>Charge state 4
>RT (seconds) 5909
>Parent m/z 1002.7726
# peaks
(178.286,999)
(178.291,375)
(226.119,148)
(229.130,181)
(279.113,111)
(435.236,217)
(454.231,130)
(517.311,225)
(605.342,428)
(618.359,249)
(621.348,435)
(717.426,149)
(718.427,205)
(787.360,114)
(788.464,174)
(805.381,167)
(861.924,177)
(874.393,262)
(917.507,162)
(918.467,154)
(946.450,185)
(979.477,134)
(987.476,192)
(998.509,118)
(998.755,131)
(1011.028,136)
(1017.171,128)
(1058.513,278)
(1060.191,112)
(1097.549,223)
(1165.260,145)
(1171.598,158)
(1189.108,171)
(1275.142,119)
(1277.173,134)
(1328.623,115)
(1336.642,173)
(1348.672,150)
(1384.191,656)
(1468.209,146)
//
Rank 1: LAPIDPQHLIFMIWASTQHYADFAPQVEAVTGATLR
Confidence: tentative
Peak annotations: 454.231: IDPQ internal, 517.311: y5, 618.359: y6, 621.348: y12++, 717.426: y7, 788.464: y8, 917.507: y9, 998.509: p-NH3++++, 998.755: p-NH3++++ iso1, 1275.142: b22++, 1348.672: b23++, 1384.191: b24++

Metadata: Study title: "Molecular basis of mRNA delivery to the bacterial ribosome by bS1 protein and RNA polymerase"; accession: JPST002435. Origin (species): Escherichia coli. The sample: fraction: peptide SEC fraction 5. Proteolysis was carried out with trypsin. Precursors were fragmented using HCD; instrument: Orbitrap Fusion Lumos.